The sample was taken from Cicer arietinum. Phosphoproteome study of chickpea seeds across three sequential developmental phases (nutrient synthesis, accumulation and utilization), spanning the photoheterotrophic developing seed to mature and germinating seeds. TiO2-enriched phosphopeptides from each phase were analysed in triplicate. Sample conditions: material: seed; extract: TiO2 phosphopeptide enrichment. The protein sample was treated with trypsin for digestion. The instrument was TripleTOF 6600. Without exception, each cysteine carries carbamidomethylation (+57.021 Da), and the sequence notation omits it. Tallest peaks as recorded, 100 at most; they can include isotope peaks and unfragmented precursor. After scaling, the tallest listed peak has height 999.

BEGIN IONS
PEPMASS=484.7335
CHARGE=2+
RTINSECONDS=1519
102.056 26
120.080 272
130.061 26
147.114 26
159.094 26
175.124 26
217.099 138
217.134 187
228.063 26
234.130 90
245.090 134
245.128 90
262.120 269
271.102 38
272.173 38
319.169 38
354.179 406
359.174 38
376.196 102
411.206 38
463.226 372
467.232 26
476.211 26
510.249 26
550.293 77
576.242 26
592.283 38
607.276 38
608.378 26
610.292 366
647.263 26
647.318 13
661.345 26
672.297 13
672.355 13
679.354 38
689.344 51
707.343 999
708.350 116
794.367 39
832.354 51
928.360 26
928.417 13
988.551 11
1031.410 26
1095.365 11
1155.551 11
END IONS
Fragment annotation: 319.169 is y3+ +SGR; 376.196 is y4+ +G; 463.226 is y5+ +S; 610.292 is y6+ +F; 707.343 is y7+ +P; 354.179 is y7++; 411.206 is y8++ +N; 262.120 is b2+ +FN; 359.174 is b3+ +P; 592.283 is y6-H2O+; 689.344 is y7-H2O+; 245.090 is b2-NH3+; 576.242 is b5-NH3+; 476.211 is prec-NH3++; 217.134 is internal-PF-CO; 245.128 is internal-PF; 120.080 is immonium F; 708.350 is y7+ isotope
Call: FNPFSGSGR
Match confidence: very high
Lower-ranked matches: n/a
Formula: C43H61N13O13; Precursor mass error: +1.3 ppm; Explained intensity: 79%; Bond coverage: 6 of 8; Protein: Ubiquitin fusion degradation protein 1 homolog (LOC101494818, A0A1S2YF31); Protein positions: 217-225; Precursor neutral mass: 967.452 Da; Residues whose order the peaks leave open: S7-R9